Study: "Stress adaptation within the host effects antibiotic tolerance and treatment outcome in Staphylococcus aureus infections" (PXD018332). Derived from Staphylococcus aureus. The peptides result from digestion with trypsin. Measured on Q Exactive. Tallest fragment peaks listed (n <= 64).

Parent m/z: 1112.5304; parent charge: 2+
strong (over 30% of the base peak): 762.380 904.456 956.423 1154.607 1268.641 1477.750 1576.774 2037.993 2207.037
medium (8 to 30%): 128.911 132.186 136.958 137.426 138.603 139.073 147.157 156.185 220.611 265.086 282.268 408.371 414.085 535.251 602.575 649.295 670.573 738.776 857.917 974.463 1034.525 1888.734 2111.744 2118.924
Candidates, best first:
1. ADGNYVQAHNHIAALNEQMK - 90%
PTMs: none
Precursor neutral mass: 2223.046 Da
Assigned peaks: 535.251 is y4; 649.295 is y5; 762.380 is y6; 904.456 is y8; 1154.607 is y10; 1268.641 is y11; 2037.993 is y18; 956.423 is b9